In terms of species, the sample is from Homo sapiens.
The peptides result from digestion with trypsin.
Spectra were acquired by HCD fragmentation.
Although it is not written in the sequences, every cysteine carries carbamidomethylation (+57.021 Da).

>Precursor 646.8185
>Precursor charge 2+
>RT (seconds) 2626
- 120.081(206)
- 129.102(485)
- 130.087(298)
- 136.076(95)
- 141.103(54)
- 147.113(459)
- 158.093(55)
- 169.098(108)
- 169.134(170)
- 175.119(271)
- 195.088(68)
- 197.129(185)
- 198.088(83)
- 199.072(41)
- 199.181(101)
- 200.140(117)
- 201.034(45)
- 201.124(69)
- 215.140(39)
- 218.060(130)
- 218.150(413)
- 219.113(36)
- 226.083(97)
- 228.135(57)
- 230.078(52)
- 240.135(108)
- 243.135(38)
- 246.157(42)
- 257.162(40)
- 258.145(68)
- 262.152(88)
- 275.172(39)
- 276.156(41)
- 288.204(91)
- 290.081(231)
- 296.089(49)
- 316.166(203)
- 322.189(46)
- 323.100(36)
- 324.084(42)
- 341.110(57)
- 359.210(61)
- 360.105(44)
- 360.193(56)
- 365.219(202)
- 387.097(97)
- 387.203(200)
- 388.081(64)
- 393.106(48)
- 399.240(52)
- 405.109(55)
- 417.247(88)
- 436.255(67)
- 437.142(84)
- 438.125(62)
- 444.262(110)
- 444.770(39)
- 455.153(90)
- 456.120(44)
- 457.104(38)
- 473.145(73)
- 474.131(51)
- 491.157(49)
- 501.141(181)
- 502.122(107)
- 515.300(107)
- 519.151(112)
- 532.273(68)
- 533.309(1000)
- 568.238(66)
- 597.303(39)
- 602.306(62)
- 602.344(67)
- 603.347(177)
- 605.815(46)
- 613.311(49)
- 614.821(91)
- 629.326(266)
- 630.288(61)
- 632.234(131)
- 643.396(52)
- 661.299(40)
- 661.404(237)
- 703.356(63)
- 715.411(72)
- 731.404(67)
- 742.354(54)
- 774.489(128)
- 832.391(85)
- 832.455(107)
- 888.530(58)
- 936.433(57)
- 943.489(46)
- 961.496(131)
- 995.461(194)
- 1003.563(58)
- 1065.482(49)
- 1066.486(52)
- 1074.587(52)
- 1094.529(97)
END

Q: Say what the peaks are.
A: y1 +K at 147.11; y2 +A at 218.15; y3 +F at 365.22; y4 +A at 436.26; y5 +P at 533.31; y6 +K at 661.40; y7 +L at 774.49; y8 +N at 888.53; y8 2+ at 444.77; y9 +D at 1003.56; b2 +(+43.01)-N(+0.98)M at 290.08; b3 +D at 405.11; b4 +N at 519.15; b5 +L at 632.23; y1-H2O at 129.10; y1-NH3 at 130.09; y2-H2O at 200.14; y2-NH3 at 201.12; b3-H2O at 387.10; b3-NH3 at 388.08; b4-H2O at 501.14; b4-NH3 at 502.12; a4 at 491.16; int(PAF) at 316.17; int(PAFA) at 387.20; int(KPAF) at 444.26; imm(F) at 120.08

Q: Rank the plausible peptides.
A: {"(+43.01)-N(+0.98)MDNLKPAFAK": "99%"}

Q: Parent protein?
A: Hemoglobin subunit epsilon (HBE1, P02100), residues 78 to 88.